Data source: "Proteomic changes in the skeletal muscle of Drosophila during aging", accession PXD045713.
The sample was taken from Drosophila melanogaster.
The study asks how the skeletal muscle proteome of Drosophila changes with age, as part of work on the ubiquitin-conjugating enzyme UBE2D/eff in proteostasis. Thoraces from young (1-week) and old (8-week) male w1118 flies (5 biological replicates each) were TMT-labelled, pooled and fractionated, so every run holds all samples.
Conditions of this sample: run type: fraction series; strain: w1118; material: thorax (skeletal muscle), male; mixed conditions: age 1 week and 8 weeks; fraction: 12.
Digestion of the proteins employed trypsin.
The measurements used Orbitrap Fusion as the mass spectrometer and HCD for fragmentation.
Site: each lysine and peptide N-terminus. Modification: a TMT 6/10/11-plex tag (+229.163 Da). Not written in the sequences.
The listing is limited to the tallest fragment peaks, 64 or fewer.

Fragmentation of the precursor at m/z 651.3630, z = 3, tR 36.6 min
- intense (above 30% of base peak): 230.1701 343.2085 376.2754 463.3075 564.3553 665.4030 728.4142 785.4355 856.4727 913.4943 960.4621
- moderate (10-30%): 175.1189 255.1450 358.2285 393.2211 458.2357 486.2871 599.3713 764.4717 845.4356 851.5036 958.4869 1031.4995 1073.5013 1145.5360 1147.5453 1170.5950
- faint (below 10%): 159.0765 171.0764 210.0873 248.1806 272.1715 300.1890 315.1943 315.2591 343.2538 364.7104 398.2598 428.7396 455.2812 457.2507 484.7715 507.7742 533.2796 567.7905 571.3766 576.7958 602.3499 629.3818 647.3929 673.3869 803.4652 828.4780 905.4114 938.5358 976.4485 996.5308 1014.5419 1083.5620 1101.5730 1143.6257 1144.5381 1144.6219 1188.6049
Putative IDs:
* QQLEGAGTSSVTTSK - almost certain
Modified residues: only the fixed ones | Elemental formula: C76[13C]8H144N20[15N]2O30 | Calculated monoisotopic mass: 1951.0628 Da | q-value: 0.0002 | From protein: IGF-II mRNA-binding protein, isoform L (Imp, M9NF14) | Location: 29-43 | Precursor neutral mass: 1951.067 Da | Residues whose order the peaks leave open: none
Ion assignments: y1 (376.2754), y2 (463.3075), y3 (564.3553), y4 (665.4030), y5 (764.4717), y6 (851.5036), y7 (938.5358), b1 (358.2285), b2 (486.2871), b3 (599.3713), b4 (728.4142), b5 (785.4355), b6 (856.4727), b7 (913.4943), b8 (1014.5419), b9 (1101.5730), b10 (1188.6049), y4-H2O (647.3929), b8-H2O (996.5308), b9-H2O (1083.5620), b10-H2O (1170.5950), a3 (571.3766), a6 (828.4780), internal GT (159.0765), cleaved tag (230.1701)